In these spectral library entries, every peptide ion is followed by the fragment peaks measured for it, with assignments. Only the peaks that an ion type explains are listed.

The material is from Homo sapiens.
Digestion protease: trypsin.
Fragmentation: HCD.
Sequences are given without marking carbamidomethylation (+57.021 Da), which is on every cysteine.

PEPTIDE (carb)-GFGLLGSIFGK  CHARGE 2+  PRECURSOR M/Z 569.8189
120.081	71	immonium F
129.102	10	y1-H2O
130.086	4	y1-NH3
143.118	4	int GL-CO
147.113	8	y1
171.113	2	int GL
177.102	6	int FG-CO
186.124	7	y2-H2O
201.123	2	int SI
204.134	20	y2
205.097	8	int FG
220.108	2	a2
240.134	6	int LGS-H2O
248.103	35	b2
258.145	6	int LGS
305.124	100	b3
318.182	4	int FGL
333.192	2	y3-H2O
351.203	30	y3
390.213	5	a4
405.214	3	int GSIF
418.209	21	b4
464.288	5	y4
531.294	3	b5
551.320	5	y5
588.310	2	b6
590.330	3	y6-H2O
608.340	53	y6
703.413	2	y7-H2O
721.424	44	y7
834.508	7	y8
891.530	18	y9
Estimated probability: 99%

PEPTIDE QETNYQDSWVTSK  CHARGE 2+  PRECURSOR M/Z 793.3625
129.103	89	y1-H2O
130.087	27	y1-NH3
136.076	50	immonium Y
147.113	55	y1
159.092	72	immonium W
216.099	49	int TN
216.134	12	y2-H2O
230.115	48	a2
234.145	62	y2
240.099	25	b2-H2O
241.082	24	b2-NH3
274.121	13	int SW
292.130	15	int YQ
335.194	100	y3
341.145	14	b3-H2O
342.130	17	b3-NH3
434.261	43	y4
455.192	17	b4-H2O
707.375	45	y6
822.399	21	y7
950.458	17	y8
Estimated probability: 99%